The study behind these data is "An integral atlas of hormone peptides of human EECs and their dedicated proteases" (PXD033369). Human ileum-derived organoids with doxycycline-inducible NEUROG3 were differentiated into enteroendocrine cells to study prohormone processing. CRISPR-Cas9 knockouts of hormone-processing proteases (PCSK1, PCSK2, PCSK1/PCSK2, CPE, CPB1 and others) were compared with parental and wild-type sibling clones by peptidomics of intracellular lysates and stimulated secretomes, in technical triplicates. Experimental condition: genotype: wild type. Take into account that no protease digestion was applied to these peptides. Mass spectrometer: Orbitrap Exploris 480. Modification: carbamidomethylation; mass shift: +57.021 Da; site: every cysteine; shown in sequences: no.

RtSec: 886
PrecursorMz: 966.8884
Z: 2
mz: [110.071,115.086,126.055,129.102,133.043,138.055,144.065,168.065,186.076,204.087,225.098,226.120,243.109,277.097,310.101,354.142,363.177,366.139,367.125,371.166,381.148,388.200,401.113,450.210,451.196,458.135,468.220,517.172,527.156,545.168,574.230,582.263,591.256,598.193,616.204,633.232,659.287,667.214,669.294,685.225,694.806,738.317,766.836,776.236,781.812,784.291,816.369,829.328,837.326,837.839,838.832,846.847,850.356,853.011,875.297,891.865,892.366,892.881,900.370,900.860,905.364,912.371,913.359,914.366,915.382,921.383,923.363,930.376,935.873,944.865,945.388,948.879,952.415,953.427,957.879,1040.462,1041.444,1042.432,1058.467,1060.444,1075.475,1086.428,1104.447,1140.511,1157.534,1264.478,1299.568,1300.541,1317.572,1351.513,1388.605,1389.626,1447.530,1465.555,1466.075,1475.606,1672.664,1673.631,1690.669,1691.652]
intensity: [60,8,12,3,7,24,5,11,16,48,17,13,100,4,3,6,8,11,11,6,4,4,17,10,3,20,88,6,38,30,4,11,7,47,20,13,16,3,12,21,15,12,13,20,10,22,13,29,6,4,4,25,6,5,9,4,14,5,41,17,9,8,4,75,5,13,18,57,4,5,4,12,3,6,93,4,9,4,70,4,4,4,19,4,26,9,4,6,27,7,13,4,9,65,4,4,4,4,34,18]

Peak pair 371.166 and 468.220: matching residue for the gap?
The gap amounts to 97.054; the matching residue is proline (P) at residue mass 97.053.

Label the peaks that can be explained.
110.071 imm(H), 133.043 imm(C(cam)), 225.098 y2-H2O, 226.120 PQ internal, 243.109 y2, 354.142 y3-NH3, 363.177 PQH internal, 371.166 y3, 388.200 CVK internal, 401.113 b3, 450.210 y4-H2O, 451.196 y4-NH3, 458.135 b4, 468.220 y4, 517.172 a5, 527.156 b5-H2O, 545.168 b5, 582.263 y5, 598.193 b6-H2O, 616.204 b6, 659.287 y11^2, 669.294 y6, 694.806 y12^2, 738.317 y13^2, 766.836 y14^2, 776.236 b7, 781.812 b14^2, 829.328 y7, 837.326 b15-NH3^2, 837.839 y15-H2O^2, 846.847 y15^2, 875.297 b8, 905.364 b16-H2O^2, 912.371 y8-H2O, 913.359 y8-NH3, 914.366 b16^2, 930.376 y8, 957.879 p-H2O^2, 1040.462 y9-H2O, 1041.444 y9-NH3, 1058.467 y9, 1086.428 b10-H2O, 1104.447 b10, 1140.511 y10-NH3, 1157.534 y10, 1264.478 b11, 1299.568 y11-H2O, 1300.541 y11-NH3, 1317.572 y11, 1351.513 b12, 1388.605 y12, 1447.530 b13-H2O, 1465.555 b13, 1672.664 b15-H2O, 1673.631 b15-NH3, 1690.669 b15

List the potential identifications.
{"[Gln->pyro-Glu]-QECGSACVKTCSNPQHS": "99%"}